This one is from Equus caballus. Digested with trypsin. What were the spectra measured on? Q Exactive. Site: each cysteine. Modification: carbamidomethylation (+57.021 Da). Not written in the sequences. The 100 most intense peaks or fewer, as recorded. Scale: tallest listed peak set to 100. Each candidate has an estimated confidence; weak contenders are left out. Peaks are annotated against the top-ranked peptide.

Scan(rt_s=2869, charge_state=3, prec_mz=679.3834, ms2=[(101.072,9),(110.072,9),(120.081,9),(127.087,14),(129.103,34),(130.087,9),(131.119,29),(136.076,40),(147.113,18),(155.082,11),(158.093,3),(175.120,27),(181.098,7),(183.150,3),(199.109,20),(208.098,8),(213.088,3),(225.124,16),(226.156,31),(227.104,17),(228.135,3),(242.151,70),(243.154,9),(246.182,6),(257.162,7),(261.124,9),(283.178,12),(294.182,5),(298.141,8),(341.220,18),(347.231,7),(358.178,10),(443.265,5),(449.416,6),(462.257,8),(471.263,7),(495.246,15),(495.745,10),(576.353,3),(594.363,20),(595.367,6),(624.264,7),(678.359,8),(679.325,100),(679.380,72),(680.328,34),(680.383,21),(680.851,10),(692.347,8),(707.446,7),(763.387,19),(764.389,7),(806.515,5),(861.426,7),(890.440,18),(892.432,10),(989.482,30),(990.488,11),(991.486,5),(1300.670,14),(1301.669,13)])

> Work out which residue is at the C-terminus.
Lysine, K.

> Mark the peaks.
101.072  Imm-Q
129.103  y1-H2O
130.087  y1-NH3
147.113  y1
225.124  b2-NH3
242.151  b2
243.154  b2 13C
246.182  y2
283.178  GPK internal
298.141  PEA internal
341.220  b3
347.231  y3
462.257  y4
495.246  y9++
495.745  y9++ 13C
679.380  p+++
692.347  y6
763.387  y7
764.389  y7 13C
892.432  y8
989.482  y9
990.488  y9 13C
991.486  y9 13C2
1300.670  y12
1301.669  y12 13C

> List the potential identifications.
LQVLGPKPTLPEATEDTVK
Estimated confidence: high